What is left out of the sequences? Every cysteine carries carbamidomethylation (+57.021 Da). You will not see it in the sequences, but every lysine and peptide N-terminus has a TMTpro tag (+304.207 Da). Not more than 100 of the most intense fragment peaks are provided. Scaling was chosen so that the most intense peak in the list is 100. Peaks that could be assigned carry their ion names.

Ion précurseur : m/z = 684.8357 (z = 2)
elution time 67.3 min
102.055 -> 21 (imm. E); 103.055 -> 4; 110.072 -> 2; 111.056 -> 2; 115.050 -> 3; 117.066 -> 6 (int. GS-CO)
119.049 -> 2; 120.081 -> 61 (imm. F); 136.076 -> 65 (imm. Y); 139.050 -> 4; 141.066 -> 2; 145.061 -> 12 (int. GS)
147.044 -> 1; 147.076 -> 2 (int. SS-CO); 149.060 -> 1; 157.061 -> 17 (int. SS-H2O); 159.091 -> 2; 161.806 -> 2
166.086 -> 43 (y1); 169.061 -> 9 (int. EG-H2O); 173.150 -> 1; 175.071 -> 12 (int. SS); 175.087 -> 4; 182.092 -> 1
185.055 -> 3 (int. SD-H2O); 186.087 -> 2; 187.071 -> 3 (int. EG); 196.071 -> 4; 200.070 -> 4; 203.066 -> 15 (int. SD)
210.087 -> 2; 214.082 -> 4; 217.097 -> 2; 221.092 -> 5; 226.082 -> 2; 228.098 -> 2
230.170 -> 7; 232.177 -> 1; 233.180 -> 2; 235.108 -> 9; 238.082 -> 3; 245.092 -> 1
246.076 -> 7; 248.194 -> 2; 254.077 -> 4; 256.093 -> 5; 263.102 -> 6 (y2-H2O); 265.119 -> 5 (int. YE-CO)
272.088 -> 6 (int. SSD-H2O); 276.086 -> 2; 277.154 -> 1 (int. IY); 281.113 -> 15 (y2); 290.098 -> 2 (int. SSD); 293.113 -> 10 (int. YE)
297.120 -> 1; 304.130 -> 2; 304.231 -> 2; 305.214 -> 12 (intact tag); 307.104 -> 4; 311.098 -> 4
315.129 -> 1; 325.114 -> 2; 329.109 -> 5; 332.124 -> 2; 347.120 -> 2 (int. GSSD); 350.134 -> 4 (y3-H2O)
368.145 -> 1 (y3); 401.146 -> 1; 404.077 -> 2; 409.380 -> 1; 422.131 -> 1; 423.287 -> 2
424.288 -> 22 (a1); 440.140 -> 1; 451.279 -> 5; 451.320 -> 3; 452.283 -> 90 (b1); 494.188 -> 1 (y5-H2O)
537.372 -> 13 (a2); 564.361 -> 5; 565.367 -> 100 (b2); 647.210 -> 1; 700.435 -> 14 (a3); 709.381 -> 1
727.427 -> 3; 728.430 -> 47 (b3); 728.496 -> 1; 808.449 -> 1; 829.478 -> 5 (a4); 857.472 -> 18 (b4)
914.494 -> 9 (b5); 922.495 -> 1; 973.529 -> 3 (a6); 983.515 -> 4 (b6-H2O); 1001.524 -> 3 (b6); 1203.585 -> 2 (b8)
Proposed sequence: FIYEGSSDF - 0.99
Molecular formula: C58[13C]7H90N10[15N]2O20
Theoretical neutral mass: 1367.6570 Da
Matched intensity: 81%
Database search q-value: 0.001
From protein: Peroxisomal multifunctional enzyme type 2 (HSD17B4, P51659)
Residues: 363-371
Species: Homo sapiens
Observed mass: 1367.657 Da
Cleavage: one end was not made by the enzyme
Stretches of unproven order: none

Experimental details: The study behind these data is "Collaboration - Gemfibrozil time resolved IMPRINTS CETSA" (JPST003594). Source organism: Homo sapiens. Cleaved with trypsin. The instrument was Q Exactive, and the fragmentation method was HCD.